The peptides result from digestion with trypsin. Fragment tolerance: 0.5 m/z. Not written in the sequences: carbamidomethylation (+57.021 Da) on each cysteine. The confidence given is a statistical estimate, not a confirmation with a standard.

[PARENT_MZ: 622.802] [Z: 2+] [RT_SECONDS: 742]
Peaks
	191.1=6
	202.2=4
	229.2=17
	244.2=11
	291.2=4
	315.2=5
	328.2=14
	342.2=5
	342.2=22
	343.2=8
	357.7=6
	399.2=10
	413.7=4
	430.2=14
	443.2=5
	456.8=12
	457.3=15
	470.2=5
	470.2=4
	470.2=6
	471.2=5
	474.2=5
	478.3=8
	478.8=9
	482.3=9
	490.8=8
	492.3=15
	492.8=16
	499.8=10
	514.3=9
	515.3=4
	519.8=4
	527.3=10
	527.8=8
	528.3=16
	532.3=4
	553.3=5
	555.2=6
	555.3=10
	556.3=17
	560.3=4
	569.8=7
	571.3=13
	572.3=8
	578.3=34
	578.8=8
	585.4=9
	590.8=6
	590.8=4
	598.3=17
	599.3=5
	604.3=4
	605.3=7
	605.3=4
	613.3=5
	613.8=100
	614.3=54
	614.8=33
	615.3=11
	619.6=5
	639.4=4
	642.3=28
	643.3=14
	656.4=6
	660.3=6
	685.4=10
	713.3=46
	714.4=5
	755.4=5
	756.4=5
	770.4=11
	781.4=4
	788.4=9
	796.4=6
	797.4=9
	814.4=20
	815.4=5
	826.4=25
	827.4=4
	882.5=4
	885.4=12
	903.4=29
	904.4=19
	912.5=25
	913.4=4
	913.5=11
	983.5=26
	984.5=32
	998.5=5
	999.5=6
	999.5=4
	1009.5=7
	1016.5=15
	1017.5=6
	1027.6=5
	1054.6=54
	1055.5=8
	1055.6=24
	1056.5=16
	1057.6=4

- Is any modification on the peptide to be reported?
  Modifications to report: none.

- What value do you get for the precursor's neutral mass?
  The expression (m/z − 1.00728) × 2 evaluates to 1243.589 Da.

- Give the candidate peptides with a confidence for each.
  DLIDKPDDAATA 0.99

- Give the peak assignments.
  191.1 y2, 229.2 b2, 244.2 y3-H2O, 315.2 y4-H2O, 342.2 b3, 430.2 y5-H2O, 457.3 b4, 578.3 b11++, 585.4 b5, 613.8 p-H2O++, 642.3 y7-H2O, 643.3 y7-H2O 13C, 660.3 y7, 770.4 y8-H2O, 788.4 y8, 797.4 b7, 885.4 y9-H2O, 903.4 y9, 904.4 y9 13C, 912.5 b8, 913.4 b8 13C, 983.5 b9, 998.5 y10-H2O, 999.5 y10-NH3, 1016.5 y10, 1017.5 y10 13C, 1054.6 b10, 1055.5 b10 13C

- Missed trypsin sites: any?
  No.